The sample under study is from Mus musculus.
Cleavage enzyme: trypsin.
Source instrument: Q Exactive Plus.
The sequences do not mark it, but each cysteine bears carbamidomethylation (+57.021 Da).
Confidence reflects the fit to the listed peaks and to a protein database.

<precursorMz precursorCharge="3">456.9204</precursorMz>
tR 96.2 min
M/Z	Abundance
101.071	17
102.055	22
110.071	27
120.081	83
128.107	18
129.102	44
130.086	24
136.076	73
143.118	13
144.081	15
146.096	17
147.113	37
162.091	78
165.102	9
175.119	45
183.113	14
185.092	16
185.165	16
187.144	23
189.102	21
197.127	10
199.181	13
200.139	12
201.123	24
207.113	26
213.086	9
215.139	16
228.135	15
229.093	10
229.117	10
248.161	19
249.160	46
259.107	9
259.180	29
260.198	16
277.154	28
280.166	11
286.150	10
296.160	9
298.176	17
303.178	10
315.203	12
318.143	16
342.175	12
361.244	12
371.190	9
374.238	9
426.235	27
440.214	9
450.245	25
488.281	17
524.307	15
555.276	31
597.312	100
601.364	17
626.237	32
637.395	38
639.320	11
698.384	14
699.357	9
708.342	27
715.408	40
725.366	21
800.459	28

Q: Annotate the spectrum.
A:
- 147.113: y1
- 260.198: y2
- 374.238: y3
- 488.281: y4
- 601.364: y5
- 715.408: y6
- 185.092: b2
- 298.176: b3
- 426.235: b4
- 555.276: b5
- 129.102: y1-H2O
- 130.086: y1-NH3
- 698.384: y6-NH3
- 280.166: b3-H2O
- 101.071: immonium Q
- 102.055: immonium E

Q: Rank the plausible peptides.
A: {"PSLQEVNLNNIK": "very strong, 99%"}

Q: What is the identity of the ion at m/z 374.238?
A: The ion at m/z 374.238 is y3, corresponding to the last 3 residues (NIK), charge 1+.

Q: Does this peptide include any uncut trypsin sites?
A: Missed cleavages: none.

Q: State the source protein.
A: Tropomodulin-2 (Tmod2, Q9JKK7), residues 197 to 208.